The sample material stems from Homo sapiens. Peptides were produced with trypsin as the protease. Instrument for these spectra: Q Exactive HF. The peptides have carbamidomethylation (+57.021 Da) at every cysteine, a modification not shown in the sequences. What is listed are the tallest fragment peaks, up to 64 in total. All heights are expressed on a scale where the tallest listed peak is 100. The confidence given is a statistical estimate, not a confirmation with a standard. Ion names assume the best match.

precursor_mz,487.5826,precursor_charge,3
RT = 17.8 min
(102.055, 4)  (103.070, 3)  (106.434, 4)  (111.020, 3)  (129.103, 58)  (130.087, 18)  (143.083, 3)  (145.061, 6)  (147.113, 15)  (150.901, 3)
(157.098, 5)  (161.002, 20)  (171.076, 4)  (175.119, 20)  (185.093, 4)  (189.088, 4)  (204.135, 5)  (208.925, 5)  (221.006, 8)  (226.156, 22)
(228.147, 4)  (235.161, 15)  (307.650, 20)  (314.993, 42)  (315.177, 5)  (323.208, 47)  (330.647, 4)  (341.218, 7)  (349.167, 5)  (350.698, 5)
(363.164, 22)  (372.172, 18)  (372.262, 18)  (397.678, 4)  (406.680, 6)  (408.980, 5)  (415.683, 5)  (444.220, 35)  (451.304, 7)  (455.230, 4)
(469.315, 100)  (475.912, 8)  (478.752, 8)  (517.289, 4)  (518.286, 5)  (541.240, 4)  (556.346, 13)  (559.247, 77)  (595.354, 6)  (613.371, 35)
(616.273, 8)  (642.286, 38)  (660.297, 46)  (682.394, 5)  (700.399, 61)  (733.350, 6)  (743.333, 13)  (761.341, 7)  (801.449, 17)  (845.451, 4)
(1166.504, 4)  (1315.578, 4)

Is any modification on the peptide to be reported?
None to report.

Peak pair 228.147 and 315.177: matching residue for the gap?
The gap is 87.030, which matches serine (S), residue mass 87.032.

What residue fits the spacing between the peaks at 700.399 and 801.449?
It works out to 101.050, which fits threonine (T) (residue mass 101.048).

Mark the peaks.
147.11 is y1 | 372.26 is y3 | 469.32 is y4 | 235.16 is y4(2+) | 556.35 is y5 | 613.37 is y6 | 700.40 is y7 | 801.45 is y8 | 228.15 is b2 | 315.18 is b3 | 444.22 is b4 | 559.25 is b5 | 660.30 is b6 | 330.65 is b6(2+) | 761.34 is b7 | 129.10 is y1-H2O | 130.09 is y1-NH3 | 451.30 is y4-H2O | 595.35 is y6-H2O | 682.39 is y7-H2O | 541.24 is b5-H2O | 642.29 is b6-H2O | 743.33 is b7-H2O | 372.17 is b7-H2O(2+) | 415.68 is b8-H2O(2+) | 733.35 is a7 | 145.06 is int. SG | 157.10 is int. SP-CO | 171.08 is int. TS-H2O | 185.09 is int. SP | 189.09 is int. TS | 226.16 is int. PK | 323.21 is int. PPK | 102.06 is Imm-E

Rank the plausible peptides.
RASEDTTSGSPPKK
Confidence in the match: 0.99

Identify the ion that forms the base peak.
Peak at m/z 469.315, assigned y4: the last 4 residues (PPKK), charge 1+.

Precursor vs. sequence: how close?
Theory gives m/z 487.5828; the error is then -0.5 ppm.

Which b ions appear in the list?
b2, b3, b4, b5, b6 and b7.

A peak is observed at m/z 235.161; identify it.
What appears at m/z 235.161 is y4(2+), namely the last 4 residues (PPKK), charge 2+.